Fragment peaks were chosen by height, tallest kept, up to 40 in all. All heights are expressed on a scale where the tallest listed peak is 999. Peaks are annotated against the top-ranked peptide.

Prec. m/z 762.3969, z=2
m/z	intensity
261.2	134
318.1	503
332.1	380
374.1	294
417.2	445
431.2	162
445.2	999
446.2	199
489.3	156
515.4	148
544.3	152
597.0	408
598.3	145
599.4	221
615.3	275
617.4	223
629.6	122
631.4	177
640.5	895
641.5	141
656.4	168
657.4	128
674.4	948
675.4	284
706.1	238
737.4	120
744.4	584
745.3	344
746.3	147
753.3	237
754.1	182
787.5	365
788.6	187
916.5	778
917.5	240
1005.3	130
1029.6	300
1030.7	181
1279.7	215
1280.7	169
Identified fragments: 489.3 (y4); 617.4 (y5); 674.4 (y6); 787.5 (y7); 916.5 (y8); 1029.6 (y9); 515.4 (y9²⁺); 597.0 (y10²⁺); 1279.7 (y11); 640.5 (y11²⁺); 706.1 (y12²⁺); 332.1 (b3); 737.4 (b6); 599.4 (y5-H2O); 656.4 (y6-H2O); 631.4 (y11-H2O²⁺); 753.3 (parent-H2O²⁺); 675.4 (y6+i); 788.6 (y7+i); 917.5 (y8+i); 1030.7 (y9+i); 1280.7 (y11+i)
Assignment: IMSYIEIGKQEGR (near certain)
Calculated monoisotopic mass: 1522.7814 Da
Error: -1.4 ppm
Intensity explained: 58%
Bond coverage: 9 of 12
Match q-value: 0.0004
Protein: 1-pyrroline-5-carboxylate dehydrogenase 2 (putC, P94391)
Protein's organism: Bacillus subtilis
Measured neutral mass: 1522.779 Da
Order not fixed by the main ion series: Q10-R13

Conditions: The sample material stems from Bacillus subtilis subsp. subtilis str. 168. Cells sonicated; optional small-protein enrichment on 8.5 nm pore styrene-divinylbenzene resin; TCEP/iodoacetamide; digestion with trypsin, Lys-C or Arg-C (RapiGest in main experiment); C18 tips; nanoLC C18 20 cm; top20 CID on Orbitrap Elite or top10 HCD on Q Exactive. Experimental condition: strain: 168 trp+; material: cells (intracellular proteins); extract: Arg-C digest; method: LTQ Orbitrap Elite, CID. The digestion used trypsin. Fragmented using CID. Low-resolution MS/MS; allow 0.5 m/z on fragment masses.